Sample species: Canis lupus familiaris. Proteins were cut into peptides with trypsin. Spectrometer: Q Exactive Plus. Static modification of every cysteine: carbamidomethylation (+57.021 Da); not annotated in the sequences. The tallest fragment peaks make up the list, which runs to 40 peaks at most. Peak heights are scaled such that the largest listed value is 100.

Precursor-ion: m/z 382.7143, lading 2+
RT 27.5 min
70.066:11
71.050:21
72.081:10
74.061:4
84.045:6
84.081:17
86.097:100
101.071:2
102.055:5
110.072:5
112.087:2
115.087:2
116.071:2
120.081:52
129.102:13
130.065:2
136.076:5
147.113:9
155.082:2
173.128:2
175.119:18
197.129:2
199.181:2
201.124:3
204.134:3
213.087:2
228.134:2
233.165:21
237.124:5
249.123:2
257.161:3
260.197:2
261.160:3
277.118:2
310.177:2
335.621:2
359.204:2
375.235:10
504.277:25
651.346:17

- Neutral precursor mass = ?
  763.414 Da. Working: subtract the proton mass 1.00728 from the m/z, then multiply by 2.

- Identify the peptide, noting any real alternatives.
  1) IFDKGGK, 90%

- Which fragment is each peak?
  immonium K-17 = 84.08, immonium L/I = 86.10, immonium F = 120.08, y1-18 = 129.10, y1 = 147.11, y2 = 204.13, a2 = 233.17, b2 = 261.16, b4 = 504.28, y6 = 651.35

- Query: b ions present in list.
  b2 and b4.

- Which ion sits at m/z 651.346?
  m/z 651.346 represents y6, namely the last 6 residues (FDKGGK), charge 1+.